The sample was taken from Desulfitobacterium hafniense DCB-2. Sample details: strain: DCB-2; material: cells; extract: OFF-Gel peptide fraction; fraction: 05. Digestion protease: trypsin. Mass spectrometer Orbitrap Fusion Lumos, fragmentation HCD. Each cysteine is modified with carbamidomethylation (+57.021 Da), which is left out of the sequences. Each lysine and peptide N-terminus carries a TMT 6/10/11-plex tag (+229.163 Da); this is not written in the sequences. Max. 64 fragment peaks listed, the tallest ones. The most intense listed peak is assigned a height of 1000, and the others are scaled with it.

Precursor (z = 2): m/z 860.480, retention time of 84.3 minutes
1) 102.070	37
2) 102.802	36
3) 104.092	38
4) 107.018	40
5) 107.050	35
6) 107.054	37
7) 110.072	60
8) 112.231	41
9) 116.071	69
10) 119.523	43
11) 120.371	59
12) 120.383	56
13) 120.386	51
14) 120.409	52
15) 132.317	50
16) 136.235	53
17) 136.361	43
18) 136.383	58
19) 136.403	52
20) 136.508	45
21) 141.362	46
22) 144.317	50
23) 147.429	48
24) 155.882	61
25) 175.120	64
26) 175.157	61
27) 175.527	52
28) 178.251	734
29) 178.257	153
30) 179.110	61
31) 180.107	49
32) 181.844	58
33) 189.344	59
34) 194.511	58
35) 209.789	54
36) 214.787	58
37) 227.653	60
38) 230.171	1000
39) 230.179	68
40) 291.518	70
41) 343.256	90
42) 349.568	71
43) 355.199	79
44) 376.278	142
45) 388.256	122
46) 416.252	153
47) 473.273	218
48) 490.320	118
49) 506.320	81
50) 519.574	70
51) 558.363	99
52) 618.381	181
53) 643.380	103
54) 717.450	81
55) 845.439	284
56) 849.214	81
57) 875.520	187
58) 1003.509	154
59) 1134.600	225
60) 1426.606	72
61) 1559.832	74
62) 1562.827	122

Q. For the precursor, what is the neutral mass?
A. 1718.945 Da, calculated as (m/z − 1.00728) × 2.

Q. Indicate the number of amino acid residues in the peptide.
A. It contains 13 residues.

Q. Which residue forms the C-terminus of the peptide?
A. The residue is lysine (K).

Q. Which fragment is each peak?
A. 376.28 = y1 +K, 490.32 = y2 +N, 618.38 = y4 +GA, 717.45 = y5 +V, 875.52 = y7 +GT, 1134.60 = y10 +GSD, 416.25 = b1 +W, 473.27 = b2 +G, 643.38 = b4 +LG, 845.44 = b6 +SD, 1003.51 = b8 +GT, 388.26 = a1, 558.36 = a3, 230.17 = intact tag

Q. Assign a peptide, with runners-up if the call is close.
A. WGLGSDGTVGANK [almost certain, 99%]

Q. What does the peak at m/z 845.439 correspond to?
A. That's b6 at m/z 845.439, in other words the first 6 residues (WGLGSD), charge 1+.

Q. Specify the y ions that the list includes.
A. y1, y2, y4, y5, y7 and y10.